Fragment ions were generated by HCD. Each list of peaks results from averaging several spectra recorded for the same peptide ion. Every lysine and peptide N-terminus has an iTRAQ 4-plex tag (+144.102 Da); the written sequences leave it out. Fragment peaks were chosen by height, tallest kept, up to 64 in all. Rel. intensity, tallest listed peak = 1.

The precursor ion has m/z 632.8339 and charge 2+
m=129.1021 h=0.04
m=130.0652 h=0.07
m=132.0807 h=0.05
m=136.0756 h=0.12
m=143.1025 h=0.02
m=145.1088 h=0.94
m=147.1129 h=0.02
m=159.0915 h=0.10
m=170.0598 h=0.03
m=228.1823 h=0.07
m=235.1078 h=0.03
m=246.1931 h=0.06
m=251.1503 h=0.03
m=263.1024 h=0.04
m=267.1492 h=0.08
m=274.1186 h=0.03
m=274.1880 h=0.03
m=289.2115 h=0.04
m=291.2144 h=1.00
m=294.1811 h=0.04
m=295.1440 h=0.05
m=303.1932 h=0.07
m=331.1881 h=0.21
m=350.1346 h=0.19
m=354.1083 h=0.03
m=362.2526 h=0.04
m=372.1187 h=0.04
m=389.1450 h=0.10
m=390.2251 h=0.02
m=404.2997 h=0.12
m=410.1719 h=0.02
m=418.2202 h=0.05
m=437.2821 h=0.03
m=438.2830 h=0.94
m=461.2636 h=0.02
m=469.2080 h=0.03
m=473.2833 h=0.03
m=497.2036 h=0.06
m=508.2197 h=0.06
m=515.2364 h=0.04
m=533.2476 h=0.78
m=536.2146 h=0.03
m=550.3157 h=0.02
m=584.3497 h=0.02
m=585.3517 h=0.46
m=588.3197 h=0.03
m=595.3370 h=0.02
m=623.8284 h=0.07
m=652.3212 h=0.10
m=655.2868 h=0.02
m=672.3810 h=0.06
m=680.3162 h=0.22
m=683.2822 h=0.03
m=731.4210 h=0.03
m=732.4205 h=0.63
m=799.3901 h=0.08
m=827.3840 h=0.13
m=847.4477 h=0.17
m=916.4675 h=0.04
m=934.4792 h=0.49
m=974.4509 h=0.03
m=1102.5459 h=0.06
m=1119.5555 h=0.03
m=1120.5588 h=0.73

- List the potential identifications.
  WSDFFFK
Conf.: 99%
Lower-ranked matches: none

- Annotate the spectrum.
  145.1088 is whole tag | 159.0915 is immonium W | 235.1078 is int DF-CO | 263.1024 is int DF | 267.1492 is int FF-CO | 274.1880 is y1-NH3 | 291.2144 is y1 | 295.1440 is int FF | 303.1932 is a1 | 331.1881 is b1 | 350.1346 is int SDF | 390.2251 is a2 | 410.1719 is int DFF | 418.2202 is b2 | 438.2830 is y2 | 497.2036 is int SDFF | 515.2364 is b3-H2O | 533.2476 is b3 | 585.3517 is y3 | 623.8284 is prec-H2O²⁺ | 652.3212 is a4 | 680.3162 is b4 | 732.4205 is y4 | 799.3901 is a5 | 827.3840 is b5 | 847.4477 is y5 | 916.4675 is y6-H2O | 934.4792 is y6 | 974.4509 is b6